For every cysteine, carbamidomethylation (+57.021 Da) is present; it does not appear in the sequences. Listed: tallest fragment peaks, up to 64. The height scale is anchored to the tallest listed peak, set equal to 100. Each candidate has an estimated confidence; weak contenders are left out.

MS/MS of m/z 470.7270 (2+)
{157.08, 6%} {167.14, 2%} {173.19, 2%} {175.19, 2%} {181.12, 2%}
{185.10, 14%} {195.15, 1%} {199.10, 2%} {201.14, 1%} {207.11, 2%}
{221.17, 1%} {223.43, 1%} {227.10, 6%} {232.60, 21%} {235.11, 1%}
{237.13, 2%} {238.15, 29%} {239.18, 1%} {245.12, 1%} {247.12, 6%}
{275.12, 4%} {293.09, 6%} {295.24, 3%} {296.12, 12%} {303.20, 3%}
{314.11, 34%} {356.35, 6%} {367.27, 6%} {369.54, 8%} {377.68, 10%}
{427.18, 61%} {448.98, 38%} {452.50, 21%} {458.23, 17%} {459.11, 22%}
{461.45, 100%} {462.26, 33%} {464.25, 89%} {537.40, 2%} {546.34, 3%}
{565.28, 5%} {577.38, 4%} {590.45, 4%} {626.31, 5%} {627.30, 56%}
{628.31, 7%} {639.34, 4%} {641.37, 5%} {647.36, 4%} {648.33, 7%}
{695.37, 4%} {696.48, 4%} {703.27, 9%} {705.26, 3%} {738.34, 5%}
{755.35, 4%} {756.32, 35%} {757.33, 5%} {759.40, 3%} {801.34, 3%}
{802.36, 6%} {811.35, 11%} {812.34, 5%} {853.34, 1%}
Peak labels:
mz,ion
157.08,a2
181.12,y1
185.10,b2
232.60,y4++
238.15,y2
296.12,b3-H2O
314.11,b3
367.27,y3
427.18,y7++
459.11,b4-H2O
461.45,precursor-H2O++
464.25,y4
627.30,y5
628.31,y5 13C
703.27,b6
738.34,y6-H2O
756.32,y6
757.33,y6 13C
ID: SPEYPEGR(+6)
Estimated confidence: high
Formula: C34[13C]6H59N11O15
Monoisotopic mass: 939.4393 Da
Share of listed intensity explained: 66%
Bond coverage: 7 of 7
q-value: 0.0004
Protein: Acetyl-CoA carboxylase 1 (ACACA, Q13085)
Location: 1668-1675
Organism: Homo sapiens
Order not shown by the fragments: none

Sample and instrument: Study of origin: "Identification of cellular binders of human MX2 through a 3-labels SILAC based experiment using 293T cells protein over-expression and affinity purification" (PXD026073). The sample was sourced from Homo sapiens. The study searches for cellular proteins that bind the interferon-induced antiviral protein MX2 in human 293T cells. Tagged MX2, MX1, the MX2 R11-13A mutant, GFP or GFP fused to the MX2 amino-terminal domain, or empty vector were over-expressed in cells labelled by 3-plex SILAC, affinity purified, pooled and compared by binding protein ratios. The sample: strain: 293T; material: cell lysate; extract: streptavidin affinity purification. Proteins were cut into peptides with trypsin. The instrument in this experiment was LTQ Orbitrap Velos. The fragment scans are low resolution (about ±0.5 m/z).